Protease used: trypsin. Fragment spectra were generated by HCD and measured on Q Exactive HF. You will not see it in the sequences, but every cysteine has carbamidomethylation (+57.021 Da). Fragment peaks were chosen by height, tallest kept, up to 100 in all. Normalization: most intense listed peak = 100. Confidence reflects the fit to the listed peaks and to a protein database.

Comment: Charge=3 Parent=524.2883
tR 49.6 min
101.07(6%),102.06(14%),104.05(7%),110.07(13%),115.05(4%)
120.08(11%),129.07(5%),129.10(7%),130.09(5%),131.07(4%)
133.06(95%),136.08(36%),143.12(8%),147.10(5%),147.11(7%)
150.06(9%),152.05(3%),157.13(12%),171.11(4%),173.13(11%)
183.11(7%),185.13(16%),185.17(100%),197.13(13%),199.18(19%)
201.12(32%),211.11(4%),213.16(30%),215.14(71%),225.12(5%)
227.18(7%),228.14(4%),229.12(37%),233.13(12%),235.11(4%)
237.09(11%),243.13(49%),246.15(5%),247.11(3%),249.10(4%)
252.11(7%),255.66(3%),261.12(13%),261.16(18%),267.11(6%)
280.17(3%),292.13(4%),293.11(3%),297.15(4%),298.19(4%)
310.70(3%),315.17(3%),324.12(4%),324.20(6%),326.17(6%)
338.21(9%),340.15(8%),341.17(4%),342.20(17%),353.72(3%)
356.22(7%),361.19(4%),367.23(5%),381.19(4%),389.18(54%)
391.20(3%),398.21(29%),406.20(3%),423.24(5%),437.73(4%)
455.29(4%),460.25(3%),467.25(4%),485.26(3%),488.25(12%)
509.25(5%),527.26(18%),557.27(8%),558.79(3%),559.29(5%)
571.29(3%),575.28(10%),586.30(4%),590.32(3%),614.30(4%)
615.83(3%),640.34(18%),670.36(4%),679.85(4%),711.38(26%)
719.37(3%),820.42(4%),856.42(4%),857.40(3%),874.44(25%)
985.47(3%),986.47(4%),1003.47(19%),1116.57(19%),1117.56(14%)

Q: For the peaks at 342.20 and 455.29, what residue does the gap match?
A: A difference of 113.09 is observed; it matches leucine or isoleucine (L/I), residue mass 113.08.

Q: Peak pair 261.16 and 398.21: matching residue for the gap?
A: The gap equals 137.05 and corresponds to histidine (H), which has a residue mass of 137.06.

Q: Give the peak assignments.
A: 147.11 is y(1) +K, 261.16 is y(2) +N, 398.21 is y(3) +H, 527.26 is y(4) +E, 640.34 is y(5) +I, 711.38 is y(6) +A, 874.44 is y(7) +Y, 437.73 is y(7)++, 1003.47 is y(8) +E, 1116.57 is y(9) +L, 558.79 is y(9)++, 679.85 is y(11)++ +EI, 213.16 is b(2) +IV, 342.20 is b(3) +E, 455.29 is b(4) +I, 129.10 is y(1)-H2O, 130.09 is y(1)-NH3, 381.19 is y(3)-NH3, 509.25 is y(4)-H2O, 856.42 is y(7)-H2O, 985.47 is y(8)-H2O, 986.47 is y(8)-NH3, 185.17 is a(2), 338.21 is int(EIL-H2O), 356.22 is int(EIL), 406.20 is int(LEY), 485.26 is int(EILE), 102.06 is imm(E), 110.07 is imm(H), 136.08 is imm(Y)

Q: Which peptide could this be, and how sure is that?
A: IVEILEYAIEHNK - 0.99

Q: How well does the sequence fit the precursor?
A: Taking 524.2874 as the calculated m/z, the error equals +1.8 ppm.